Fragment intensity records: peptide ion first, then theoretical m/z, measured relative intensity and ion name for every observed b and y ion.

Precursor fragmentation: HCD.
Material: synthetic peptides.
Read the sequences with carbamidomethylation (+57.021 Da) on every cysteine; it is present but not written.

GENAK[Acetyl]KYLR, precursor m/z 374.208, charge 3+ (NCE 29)
175.12 (rel. 380) y_1
187.07 (rel. 280) b_2
288.20 (rel. 380) y_2
290.18 (rel. 90) y_4(2+)
301.11 (rel. 30) b_3
372.15 (rel. 10) b_4
375.24 (rel. 569) y_5(2+)
410.76 (rel. 579) y_6(2+)
451.27 (rel. 999) y_3
467.78 (rel. 509) y_7(2+)
532.30 (rel. 30) y_8(2+)
579.36 (rel. 929) y_4
749.47 (rel. 380) y_5
820.50 (rel. 90) y_6

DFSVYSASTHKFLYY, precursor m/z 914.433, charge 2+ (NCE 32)
182.08 (rel. 123) y_1
263.10 (rel. 754) b_2
345.14 (rel. 438) y_2
350.13 (rel. 999) b_3
449.20 (rel. 175) b_4
565.29 (rel. 53) y_9(2+)
608.80 (rel. 70) y_10(2+)
685.82 (rel. 158) b_12(2+)
690.34 (rel. 105) y_11(2+)
733.39 (rel. 210) y_5
742.36 (rel. 88) b_13(2+)
783.39 (rel. 88) y_13(2+)
823.90 (rel. 70) b_14(2+)
870.45 (rel. 140) y_6
971.50 (rel. 70) y_7
1058.53 (rel. 158) y_8
1129.57 (rel. 88) y_9
1216.60 (rel. 315) y_10
1223.57 (rel. 70) b_11
1379.66 (rel. 245) y_11

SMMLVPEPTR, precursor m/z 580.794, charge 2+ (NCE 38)
175.12 (rel. 110) y_1
219.08 (rel. 440) b_2
350.12 (rel. 310) b_3
373.22 (rel. 310) y_3
463.20 (rel. 50) b_4
502.26 (rel. 20) y_4
599.31 (rel. 999) y_5
698.38 (rel. 250) y_6
811.47 (rel. 180) y_7
942.51 (rel. 150) y_8

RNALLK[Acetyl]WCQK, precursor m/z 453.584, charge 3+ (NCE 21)
147.11 (rel. 70) y_1
228.14 (rel. 60) b_4(2+)
271.15 (rel. 10) b_2
275.17 (rel. 50) y_2
284.68 (rel. 20) b_5(2+)
311.14 (rel. 160) y_4(2+)
342.19 (rel. 290) b_3
369.73 (rel. 190) b_6(2+)
396.20 (rel. 260) y_5(2+)
435.20 (rel. 240) y_3
452.74 (rel. 160) y_6(2+)
455.27 (rel. 659) b_4
462.77 (rel. 50) b_7(2+)
542.79 (rel. 20) b_8(2+)
568.36 (rel. 310) b_5
606.82 (rel. 10) b_9(2+)
621.28 (rel. 999) y_4
738.46 (rel. 250) b_6
791.39 (rel. 460) y_5
904.47 (rel. 140) y_6
924.54 (rel. 20) b_7

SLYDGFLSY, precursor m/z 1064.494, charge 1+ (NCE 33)
182.08 (rel. 135) y_1
201.12 (rel. 999) b_2
269.11 (rel. 471) y_2
364.19 (rel. 393) b_3
382.20 (rel. 146) y_3
479.21 (rel. 348) b_4
529.27 (rel. 67) y_4
536.24 (rel. 348) b_5
586.29 (rel. 34) y_5
683.30 (rel. 618) b_6
701.31 (rel. 22) y_6
796.39 (rel. 112) b_7
864.38 (rel. 22) y_7
883.42 (rel. 56) b_8

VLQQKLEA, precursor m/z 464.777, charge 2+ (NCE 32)
213.16 (rel. 999) b_2
219.10 (rel. 103) y_2
332.18 (rel. 73) y_3
341.22 (rel. 191) b_3
358.70 (rel. 147) y_6(2+)
415.24 (rel. 220) y_7(2+)
460.28 (rel. 955) y_4
469.28 (rel. 118) b_4
588.34 (rel. 676) y_5
597.37 (rel. 44) b_5
710.46 (rel. 220) b_6
716.39 (rel. 896) y_6
829.48 (rel. 309) y_7
839.50 (rel. 88) b_7

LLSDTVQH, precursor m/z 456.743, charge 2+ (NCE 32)
156.08 (rel. 719) y_1
227.18 (rel. 320) b_2
284.14 (rel. 330) y_2
383.20 (rel. 100) y_3
484.25 (rel. 200) y_4
599.28 (rel. 140) y_5
686.31 (rel. 999) y_6
799.39 (rel. 230) y_7

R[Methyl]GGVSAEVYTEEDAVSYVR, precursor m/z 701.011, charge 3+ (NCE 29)
175.12 (rel. 140) y_1
274.19 (rel. 70) y_2
336.18 (rel. 90) b_7(2+)
384.24 (rel. 20) b_4
385.71 (rel. 70) b_8(2+)
437.25 (rel. 140) y_3
467.24 (rel. 100) b_9(2+)
471.27 (rel. 30) b_5
517.77 (rel. 120) b_10(2+)
524.28 (rel. 609) y_4
542.30 (rel. 80) b_6
623.35 (rel. 330) y_5
646.81 (rel. 30) b_12(2+)
671.35 (rel. 799) b_7
694.39 (rel. 300) y_6
704.32 (rel. 60) b_13(2+)
739.84 (rel. 30) b_14(2+)
770.42 (rel. 999) b_8
809.42 (rel. 410) y_7
933.48 (rel. 400) b_9
938.46 (rel. 450) y_8
1034.53 (rel. 120) b_10
1067.50 (rel. 330) y_9
1163.57 (rel. 60) b_11
1168.55 (rel. 290) y_10
1331.61 (rel. 130) y_11

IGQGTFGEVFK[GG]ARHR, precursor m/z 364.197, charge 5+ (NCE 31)
171.11 (rel. 70) b_2
175.12 (rel. 509) y_1
270.16 (rel. 140) y_4(2+)
299.17 (rel. 60) b_3
312.18 (rel. 180) y_2
356.19 (rel. 40) b_4
391.23 (rel. 320) y_5(2+)
464.76 (rel. 999) y_6(2+)
514.30 (rel. 839) y_7(2+)
539.32 (rel. 40) y_4
578.82 (rel. 430) y_8(2+)
607.33 (rel. 829) y_9(2+)
680.87 (rel. 30) y_10(2+)